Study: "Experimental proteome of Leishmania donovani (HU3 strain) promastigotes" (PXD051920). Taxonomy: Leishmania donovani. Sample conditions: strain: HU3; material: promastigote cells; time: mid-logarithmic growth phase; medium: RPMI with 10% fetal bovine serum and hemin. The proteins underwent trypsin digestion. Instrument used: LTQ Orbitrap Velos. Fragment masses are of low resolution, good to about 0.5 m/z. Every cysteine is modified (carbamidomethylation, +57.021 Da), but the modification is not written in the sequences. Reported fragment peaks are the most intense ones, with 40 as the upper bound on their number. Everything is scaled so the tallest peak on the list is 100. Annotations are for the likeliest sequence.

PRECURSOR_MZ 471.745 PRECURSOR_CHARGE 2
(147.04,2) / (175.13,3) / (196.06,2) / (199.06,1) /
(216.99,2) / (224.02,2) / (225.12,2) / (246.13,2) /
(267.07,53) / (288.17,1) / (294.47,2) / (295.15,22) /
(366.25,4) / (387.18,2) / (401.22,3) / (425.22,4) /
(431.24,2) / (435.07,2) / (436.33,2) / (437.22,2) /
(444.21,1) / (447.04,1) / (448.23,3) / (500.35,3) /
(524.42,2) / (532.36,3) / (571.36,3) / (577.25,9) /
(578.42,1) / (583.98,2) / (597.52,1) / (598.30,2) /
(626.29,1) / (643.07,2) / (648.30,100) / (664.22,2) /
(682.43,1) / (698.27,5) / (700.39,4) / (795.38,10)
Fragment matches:
448.23 y4+
577.25 y5+
648.30 y6+
795.38 y7+
295.15 b2+
366.25 b3+
626.29 b5+
267.07 a2+
598.30 a5+
578.42 y5+ isotope
First choice: FFAEMAVK (99%)
Modified residues: none | Molecular formula: C45H67N9O11S | Calculated monoisotopic mass: 941.4681 Da | Cleavages seen: 5 of 7 | Protein: T-complex protein 1 subunit eta (CGC20_14800, A0A3Q8IFF2)